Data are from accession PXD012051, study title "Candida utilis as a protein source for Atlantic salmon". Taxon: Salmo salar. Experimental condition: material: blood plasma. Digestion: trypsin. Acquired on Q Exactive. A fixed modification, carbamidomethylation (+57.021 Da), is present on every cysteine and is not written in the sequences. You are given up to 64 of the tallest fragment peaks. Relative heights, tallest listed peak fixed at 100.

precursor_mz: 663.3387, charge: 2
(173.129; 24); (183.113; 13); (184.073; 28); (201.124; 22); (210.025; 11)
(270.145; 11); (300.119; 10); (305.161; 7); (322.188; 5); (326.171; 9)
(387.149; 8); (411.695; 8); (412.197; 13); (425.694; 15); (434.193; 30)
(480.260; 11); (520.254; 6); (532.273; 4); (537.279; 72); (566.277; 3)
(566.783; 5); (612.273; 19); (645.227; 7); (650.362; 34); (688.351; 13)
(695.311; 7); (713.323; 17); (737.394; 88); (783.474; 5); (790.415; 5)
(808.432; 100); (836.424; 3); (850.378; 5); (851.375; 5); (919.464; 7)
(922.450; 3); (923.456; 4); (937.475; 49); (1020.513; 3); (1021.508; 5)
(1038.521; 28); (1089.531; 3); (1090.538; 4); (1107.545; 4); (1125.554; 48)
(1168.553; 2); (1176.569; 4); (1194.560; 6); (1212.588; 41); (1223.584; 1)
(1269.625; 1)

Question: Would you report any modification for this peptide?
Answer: No, nothing to report.

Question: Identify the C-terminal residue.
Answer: Arginine [R].

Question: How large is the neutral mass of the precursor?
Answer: That works out to 1324.663 Da: (m/z − 1.00728) × 2.

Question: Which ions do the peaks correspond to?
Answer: y2 (322.19), y4 (480.26), y5 (537.28), y6 (650.36), y7 (737.39), y8 (808.43), y9 (937.48), y10 (1038.52), y11 (1125.55), y12 (1212.59), b2 (201.12), y2-NH3 (305.16), y5-NH3 (520.25), y8-H2O (790.42), y9-H2O (919.46), y10-H2O (1020.51), y11-H2O (1107.55), b2-H2O (183.11), b3-H2O (270.15), a2 (173.13)

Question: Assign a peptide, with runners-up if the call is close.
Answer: ISSTEASLGSAFR
Confidence: 0.99
Close rivals: -

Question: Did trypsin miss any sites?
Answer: It has none.

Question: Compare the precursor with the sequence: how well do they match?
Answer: Computed m/z 663.3384, giving +0.4 ppm error.

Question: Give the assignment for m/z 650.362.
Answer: You are looking at y6 at m/z 650.362, which corresponds to the last 6 residues (LGSAFR), charge 1+.